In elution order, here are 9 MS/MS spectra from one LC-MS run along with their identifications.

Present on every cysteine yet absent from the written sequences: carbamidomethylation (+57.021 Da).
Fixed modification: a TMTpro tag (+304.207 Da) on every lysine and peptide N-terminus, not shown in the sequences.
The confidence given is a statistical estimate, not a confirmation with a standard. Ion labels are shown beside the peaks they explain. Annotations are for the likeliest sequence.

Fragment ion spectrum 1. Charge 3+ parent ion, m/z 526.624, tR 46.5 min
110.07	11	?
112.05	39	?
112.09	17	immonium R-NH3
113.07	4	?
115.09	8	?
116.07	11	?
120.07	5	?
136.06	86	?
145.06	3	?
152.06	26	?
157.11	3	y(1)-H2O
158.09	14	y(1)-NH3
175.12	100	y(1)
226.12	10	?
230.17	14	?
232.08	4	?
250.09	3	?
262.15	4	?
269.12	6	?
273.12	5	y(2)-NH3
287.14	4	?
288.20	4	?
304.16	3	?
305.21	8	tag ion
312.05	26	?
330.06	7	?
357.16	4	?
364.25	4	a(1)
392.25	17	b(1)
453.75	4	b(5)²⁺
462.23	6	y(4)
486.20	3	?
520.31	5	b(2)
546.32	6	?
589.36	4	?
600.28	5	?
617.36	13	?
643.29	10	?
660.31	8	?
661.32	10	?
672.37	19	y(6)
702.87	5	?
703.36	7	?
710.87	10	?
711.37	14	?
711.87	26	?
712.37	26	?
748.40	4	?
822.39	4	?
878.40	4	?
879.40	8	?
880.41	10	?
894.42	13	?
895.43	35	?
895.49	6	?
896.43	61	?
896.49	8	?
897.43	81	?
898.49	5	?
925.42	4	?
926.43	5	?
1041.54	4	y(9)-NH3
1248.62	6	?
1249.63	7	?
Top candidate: SQTERPLATDR, firm, 99%
Likely co-fragmented peptide: SPGAMER, 2+, precursor 526.28. Ions: 304.16: y(2), 546.32: b(3), 617.36: b(4), 660.31: y(6), 748.40: b(5)

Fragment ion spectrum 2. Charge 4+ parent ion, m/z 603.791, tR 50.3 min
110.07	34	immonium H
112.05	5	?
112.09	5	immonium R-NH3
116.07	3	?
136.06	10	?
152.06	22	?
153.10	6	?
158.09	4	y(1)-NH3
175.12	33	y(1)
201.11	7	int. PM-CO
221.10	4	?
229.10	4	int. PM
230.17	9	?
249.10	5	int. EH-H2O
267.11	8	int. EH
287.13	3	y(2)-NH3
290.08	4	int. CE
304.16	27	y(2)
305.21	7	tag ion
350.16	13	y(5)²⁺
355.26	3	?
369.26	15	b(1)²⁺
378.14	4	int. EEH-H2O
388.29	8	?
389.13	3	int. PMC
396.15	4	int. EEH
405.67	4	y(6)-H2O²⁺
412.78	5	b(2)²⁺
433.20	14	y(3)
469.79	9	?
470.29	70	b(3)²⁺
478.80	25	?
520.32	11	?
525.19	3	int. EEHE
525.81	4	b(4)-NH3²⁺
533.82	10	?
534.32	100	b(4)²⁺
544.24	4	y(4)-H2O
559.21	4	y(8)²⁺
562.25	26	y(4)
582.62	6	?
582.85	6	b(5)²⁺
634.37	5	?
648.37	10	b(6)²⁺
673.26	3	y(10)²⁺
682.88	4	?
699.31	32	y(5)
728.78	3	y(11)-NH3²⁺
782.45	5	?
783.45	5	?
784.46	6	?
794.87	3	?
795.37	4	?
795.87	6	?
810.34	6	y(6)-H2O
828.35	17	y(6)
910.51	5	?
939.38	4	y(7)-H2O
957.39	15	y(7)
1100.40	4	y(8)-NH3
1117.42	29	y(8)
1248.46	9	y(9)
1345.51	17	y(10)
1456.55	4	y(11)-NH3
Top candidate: KSDQPMCEEHEEER, firm, 99%

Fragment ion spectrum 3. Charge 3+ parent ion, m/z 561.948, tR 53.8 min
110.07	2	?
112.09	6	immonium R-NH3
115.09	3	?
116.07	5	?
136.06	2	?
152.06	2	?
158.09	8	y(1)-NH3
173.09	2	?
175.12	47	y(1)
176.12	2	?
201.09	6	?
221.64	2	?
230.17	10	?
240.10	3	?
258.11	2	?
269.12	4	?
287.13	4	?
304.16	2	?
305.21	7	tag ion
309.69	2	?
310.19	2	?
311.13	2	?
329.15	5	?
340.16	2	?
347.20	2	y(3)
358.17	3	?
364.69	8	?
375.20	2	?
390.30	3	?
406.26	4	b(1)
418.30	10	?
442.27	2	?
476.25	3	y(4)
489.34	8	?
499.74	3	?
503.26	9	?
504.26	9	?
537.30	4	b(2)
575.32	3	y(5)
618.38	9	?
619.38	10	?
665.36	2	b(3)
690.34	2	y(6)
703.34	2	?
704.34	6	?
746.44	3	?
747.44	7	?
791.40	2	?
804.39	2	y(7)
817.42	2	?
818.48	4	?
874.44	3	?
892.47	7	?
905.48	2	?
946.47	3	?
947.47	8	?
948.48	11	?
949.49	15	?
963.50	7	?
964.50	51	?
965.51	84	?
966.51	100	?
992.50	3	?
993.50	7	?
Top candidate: TMQNTNDVETAR, good, 90%
Likely co-fragmented peptide: LAEQAER, 2+, precursor 560.82. Ions: 304.16: y(2), 375.20: y(3), 489.34: b(2), 503.26: y(4), 618.38: b(3), 703.34: y(6), 746.44: b(4)

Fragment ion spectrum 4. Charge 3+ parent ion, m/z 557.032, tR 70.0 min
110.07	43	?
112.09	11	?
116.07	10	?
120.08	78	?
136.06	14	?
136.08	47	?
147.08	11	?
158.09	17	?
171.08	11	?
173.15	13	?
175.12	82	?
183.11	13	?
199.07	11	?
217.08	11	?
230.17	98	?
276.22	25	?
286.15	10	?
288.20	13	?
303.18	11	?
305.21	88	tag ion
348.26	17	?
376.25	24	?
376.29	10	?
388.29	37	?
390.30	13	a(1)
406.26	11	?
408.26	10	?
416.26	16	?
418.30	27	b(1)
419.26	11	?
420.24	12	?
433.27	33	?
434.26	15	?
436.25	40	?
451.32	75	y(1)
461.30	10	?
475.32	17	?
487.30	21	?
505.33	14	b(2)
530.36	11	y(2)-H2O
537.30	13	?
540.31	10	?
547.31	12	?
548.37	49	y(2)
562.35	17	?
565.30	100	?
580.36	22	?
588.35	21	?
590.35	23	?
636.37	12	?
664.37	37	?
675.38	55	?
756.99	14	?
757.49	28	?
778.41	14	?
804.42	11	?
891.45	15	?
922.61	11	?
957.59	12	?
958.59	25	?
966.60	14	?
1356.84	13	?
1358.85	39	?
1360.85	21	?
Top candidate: LSSPKPK, good, 90%

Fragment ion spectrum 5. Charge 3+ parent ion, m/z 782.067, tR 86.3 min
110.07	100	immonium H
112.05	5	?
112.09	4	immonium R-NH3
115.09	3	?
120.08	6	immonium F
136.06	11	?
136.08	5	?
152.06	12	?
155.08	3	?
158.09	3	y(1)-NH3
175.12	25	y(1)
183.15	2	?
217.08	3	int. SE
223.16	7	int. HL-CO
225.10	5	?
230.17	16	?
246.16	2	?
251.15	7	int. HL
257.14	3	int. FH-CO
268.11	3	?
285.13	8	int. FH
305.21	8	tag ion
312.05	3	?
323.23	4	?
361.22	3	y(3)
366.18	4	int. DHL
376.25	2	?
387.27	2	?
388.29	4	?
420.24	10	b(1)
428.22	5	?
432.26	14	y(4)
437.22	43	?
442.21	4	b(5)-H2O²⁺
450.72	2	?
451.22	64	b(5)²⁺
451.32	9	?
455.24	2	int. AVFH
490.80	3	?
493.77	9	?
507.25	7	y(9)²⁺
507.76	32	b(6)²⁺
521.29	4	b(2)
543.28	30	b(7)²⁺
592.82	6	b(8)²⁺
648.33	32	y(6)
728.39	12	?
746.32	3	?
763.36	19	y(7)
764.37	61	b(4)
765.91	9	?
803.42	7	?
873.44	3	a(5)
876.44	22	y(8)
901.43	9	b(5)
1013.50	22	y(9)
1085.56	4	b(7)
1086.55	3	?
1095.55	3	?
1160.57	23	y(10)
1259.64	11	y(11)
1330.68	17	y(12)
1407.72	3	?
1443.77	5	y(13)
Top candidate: DTQDHLAVFHLDSEASVR, firm, 99%

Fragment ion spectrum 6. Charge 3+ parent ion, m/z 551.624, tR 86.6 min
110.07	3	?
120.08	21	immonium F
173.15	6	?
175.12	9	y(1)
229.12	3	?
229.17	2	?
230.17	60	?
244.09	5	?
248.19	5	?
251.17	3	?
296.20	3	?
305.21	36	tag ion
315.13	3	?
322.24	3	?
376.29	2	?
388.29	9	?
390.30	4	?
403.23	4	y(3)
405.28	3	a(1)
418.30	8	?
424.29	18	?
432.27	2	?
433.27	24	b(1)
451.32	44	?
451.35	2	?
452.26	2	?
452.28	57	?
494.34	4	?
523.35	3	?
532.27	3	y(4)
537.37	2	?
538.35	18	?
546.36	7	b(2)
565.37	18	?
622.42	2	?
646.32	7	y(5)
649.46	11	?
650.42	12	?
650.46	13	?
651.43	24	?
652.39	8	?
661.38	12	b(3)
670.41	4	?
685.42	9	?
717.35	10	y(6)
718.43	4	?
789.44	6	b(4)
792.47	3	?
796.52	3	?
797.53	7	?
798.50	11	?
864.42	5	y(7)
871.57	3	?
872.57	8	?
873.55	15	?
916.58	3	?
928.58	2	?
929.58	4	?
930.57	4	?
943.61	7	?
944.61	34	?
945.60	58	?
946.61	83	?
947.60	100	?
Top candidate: QIDQFANEVER, good, 90%

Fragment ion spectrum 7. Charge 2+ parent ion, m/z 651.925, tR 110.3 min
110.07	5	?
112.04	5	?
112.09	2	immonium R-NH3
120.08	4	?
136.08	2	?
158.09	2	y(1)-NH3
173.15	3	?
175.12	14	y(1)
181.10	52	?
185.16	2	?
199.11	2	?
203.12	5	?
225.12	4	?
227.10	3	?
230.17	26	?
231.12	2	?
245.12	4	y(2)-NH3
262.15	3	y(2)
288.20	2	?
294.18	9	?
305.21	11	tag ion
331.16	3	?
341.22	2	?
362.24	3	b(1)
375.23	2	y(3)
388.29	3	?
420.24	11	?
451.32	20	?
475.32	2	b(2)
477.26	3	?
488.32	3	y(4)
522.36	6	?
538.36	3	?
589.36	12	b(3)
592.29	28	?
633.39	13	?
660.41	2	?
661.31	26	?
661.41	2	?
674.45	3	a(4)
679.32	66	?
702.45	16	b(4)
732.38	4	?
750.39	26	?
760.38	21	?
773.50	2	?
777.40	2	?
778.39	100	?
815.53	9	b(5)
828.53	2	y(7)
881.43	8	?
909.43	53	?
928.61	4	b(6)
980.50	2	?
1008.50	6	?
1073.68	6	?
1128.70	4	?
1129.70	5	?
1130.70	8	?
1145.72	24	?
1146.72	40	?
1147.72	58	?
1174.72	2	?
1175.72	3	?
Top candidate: GLNIILISR, good, 90%

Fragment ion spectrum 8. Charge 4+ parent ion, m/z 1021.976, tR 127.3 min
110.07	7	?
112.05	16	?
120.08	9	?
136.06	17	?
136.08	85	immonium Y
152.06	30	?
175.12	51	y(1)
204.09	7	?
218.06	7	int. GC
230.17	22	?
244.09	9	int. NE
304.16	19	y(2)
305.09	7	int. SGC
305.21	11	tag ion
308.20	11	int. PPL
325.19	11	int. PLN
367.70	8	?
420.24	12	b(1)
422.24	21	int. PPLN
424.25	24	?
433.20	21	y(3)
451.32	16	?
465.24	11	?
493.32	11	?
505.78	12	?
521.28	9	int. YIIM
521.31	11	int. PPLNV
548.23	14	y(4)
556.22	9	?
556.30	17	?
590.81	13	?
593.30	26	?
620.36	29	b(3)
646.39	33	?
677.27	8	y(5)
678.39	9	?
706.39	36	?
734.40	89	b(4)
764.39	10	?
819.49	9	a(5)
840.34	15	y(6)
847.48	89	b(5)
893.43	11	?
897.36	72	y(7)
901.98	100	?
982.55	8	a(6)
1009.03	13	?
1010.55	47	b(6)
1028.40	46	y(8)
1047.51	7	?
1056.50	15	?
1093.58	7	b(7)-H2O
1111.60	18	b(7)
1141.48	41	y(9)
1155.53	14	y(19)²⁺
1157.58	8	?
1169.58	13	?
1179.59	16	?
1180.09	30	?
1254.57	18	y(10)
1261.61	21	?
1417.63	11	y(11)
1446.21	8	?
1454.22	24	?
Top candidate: DTVNLYTSSGCLCPPLNVNEEYIIMGYEDEER, firm, 99%

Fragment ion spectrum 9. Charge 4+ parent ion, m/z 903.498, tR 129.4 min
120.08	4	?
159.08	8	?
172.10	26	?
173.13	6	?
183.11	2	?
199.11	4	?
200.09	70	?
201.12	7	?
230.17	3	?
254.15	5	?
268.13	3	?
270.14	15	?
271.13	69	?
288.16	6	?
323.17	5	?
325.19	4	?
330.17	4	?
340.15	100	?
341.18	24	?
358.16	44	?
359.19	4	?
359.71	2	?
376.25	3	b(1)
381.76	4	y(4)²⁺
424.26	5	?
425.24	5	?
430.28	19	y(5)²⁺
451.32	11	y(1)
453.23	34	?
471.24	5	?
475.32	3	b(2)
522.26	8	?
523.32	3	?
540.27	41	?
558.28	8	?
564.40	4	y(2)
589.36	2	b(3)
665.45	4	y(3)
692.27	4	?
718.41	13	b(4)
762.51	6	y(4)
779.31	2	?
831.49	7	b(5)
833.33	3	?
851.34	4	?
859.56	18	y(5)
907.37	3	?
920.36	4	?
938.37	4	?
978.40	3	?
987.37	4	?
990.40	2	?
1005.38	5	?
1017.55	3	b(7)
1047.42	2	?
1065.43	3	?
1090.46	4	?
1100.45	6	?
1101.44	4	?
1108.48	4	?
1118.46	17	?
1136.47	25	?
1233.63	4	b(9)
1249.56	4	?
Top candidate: AVNEIGESEPSLPLNVVIQDDEVPPTIK, good, 90%

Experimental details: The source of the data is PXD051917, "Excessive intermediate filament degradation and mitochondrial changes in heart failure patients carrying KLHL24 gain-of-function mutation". The biological material was derived from Homo sapiens. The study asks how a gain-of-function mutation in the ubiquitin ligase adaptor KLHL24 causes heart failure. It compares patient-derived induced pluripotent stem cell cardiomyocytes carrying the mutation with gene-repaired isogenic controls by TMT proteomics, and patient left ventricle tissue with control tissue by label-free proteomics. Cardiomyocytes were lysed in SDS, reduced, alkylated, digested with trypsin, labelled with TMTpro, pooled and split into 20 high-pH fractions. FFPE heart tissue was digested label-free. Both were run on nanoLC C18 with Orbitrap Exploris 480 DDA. The protease here was trypsin. Acquisition details: instrument Orbitrap Exploris 480, fragmentation HCD.